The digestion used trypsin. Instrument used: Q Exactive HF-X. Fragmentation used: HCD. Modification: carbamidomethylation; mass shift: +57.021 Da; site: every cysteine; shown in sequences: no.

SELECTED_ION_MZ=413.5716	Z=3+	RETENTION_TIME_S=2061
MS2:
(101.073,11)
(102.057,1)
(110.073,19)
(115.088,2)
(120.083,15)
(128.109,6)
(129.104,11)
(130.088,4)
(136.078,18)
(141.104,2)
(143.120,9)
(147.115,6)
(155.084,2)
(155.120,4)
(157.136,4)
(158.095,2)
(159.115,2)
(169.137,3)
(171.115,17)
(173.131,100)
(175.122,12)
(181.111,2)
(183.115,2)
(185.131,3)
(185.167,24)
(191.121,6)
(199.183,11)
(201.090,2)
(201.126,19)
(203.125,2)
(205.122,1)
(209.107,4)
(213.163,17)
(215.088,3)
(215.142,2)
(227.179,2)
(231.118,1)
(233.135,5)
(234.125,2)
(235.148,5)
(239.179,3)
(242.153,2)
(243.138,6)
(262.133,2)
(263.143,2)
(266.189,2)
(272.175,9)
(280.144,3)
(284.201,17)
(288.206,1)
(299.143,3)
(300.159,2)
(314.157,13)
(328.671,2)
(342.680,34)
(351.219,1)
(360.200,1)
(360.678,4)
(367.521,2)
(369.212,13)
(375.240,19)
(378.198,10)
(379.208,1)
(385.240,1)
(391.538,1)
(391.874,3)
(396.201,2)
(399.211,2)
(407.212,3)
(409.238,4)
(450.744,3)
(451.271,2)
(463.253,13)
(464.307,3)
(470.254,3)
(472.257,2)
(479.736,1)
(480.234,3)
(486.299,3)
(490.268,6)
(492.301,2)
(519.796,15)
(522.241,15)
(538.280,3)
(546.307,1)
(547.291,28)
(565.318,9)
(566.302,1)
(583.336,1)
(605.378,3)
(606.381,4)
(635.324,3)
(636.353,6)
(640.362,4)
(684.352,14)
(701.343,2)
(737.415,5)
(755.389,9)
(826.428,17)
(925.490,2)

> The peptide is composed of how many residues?
Its length is 12 residues.

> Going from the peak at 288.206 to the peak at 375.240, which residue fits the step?
Observed 87.034, residue mass 87.032, matched to serine (S).

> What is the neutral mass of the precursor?
By the relation M = (m/z − 1.00728) × 3, M is 1237.693 Da.

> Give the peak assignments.
175.122 -> y1 +R, 288.206 -> y2 +L, 375.240 -> y3 +S, 490.268 -> y4 +N[+0.9840], 547.291 -> y5 +G, 684.352 -> y6 +H, 342.680 -> y6^2+, 755.389 -> y7 +A, 378.198 -> y7^2+, 826.428 -> y8 +A, 925.490 -> y9 +V, 463.253 -> y9^2+, 519.796 -> y10^2+ +L, 201.126 -> b2 +TV, 158.095 -> y1-NH3, 472.257 -> y4-H2O, 183.115 -> b2-H2O, 173.131 -> a2, 143.120 -> internal VA-CO, 171.115 -> internal VA, 181.111 -> internal AH-CO, 185.167 -> internal VL-CO, 209.107 -> internal AH, 213.163 -> internal VL, 242.153 -> internal VAA, 280.144 -> internal AAH, 284.201 -> internal LVA, 110.073 -> Imm-H

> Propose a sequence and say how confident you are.
TVLVAAHGN[+0.9840]SLR (near certain)